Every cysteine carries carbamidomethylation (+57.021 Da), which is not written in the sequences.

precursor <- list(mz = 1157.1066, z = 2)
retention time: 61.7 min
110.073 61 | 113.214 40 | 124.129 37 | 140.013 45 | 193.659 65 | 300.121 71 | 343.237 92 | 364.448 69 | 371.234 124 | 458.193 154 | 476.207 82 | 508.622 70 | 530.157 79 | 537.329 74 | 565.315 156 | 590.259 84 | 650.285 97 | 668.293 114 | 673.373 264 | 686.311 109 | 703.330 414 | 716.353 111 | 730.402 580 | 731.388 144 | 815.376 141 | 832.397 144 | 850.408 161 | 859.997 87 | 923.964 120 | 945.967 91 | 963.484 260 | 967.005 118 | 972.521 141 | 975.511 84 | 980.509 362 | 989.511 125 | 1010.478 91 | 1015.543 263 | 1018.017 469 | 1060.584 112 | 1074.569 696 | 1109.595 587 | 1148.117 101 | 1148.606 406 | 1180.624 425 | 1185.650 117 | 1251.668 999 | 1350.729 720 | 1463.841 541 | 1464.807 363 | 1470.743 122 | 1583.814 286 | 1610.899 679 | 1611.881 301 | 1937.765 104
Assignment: DTTGTNLFLVAAHEIGHSLGLF
Confidence: confident
Mods: none
Monoisotopic mass: 2312.1801 Da
Precursor error: +8.0 ppm
Matched intensity: 75%
Bond coverage: 15 of 21
Source protein: Stromelysin-1 (MMP3, P08254)
Protein positions: 206-227
Measured neutral mass: 2312.199 Da
Order not shown by the fragments: D1-T5, H17-L19
Fragment matches:
mz,ion
1251.668,y_12
1350.729,y_13
1074.569,b_21^2+
1610.899,y_15
1109.595,y_10
730.402,y_7
1463.841,y_14
1018.017,b_20^2+
1180.624,y_11
703.330,b_7
1148.606,p-NH3^2+
980.509,b_19-H2O^2+
1583.814,b_15
673.373,y_6
963.484,b_9
850.408,b_8
458.193,b_5-H2O
832.397,b_8-H2O
972.521,y_9
989.511,b_19^2+
371.234,internal-SLGL
1470.743,b_14
923.964,b_18-H2O^2+
686.311,b_7-NH3
1148.117,p-H2O^2+
590.259,b_6
476.207,b_5
300.121,b_3-H2O
110.073,Imm-H

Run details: The sample originates from Homo sapiens. Fragmentation mode: HCD.